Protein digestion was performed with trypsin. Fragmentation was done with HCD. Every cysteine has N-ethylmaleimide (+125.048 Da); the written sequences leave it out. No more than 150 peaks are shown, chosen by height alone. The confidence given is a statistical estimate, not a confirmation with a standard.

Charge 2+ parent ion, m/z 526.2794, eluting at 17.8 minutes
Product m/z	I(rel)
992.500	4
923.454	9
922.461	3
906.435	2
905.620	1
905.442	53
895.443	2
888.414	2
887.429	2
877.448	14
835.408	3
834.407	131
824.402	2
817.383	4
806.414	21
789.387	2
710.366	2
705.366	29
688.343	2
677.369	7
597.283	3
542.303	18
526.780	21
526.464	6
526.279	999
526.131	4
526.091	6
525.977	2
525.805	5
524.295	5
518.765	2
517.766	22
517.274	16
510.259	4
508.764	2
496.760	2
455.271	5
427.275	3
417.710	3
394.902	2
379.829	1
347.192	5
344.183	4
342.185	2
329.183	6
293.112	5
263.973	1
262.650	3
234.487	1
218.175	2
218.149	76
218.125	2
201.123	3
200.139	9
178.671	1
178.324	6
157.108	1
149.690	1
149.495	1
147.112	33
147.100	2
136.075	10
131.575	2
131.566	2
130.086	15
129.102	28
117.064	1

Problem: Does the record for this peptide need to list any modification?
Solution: No.

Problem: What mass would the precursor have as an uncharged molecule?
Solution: Computed: 1050.544 Da. Method: (m/z − 1.00728) × 2.

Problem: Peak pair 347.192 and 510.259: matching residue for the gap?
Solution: Gap 163.067: tyrosine (Y), residue mass 163.063.

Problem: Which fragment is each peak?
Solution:
m/z 147.112: y1 +K
m/z 218.149: y2 +A
m/z 347.192: y3 +E
m/z 510.259: y4 +Y
m/z 597.283: y5 +S
m/z 710.366: y6 +L
m/z 824.402: y7 +N
m/z 895.443: y8 +A
m/z 342.185: b3 +RAN
m/z 455.271: b4 +L
m/z 542.303: b5 +S
m/z 705.366: b6 +Y
m/z 834.407: b7 +E
m/z 417.710: b7(2+)
m/z 905.442: b8 +A
m/z 129.102: y1-H2O
m/z 130.086: y1-NH3
m/z 200.139: y2-H2O
m/z 201.123: y2-NH3
m/z 329.183: y3-H2O
m/z 806.414: y7-H2O
m/z 877.448: y8-H2O
m/z 524.295: b5-H2O
m/z 262.650: b5-H2O(2+)
m/z 688.343: b6-NH3
m/z 344.183: b6-H2O(2+)
m/z 817.383: b7-NH3
m/z 887.429: b8-H2O
m/z 888.414: b8-NH3
m/z 427.275: a4
m/z 677.369: a6
m/z 517.274: precursor-H2O(2+)
m/z 517.766: precursor-NH3(2+)
m/z 526.279: precursor(2+)
m/z 293.112: internal-YE
m/z 136.075: Imm-Y
m/z 526.780: precursor(2+) M+1
m/z 835.408: b7 M+1

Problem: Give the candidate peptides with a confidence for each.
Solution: RANLSYEAK
Confidence: 0.99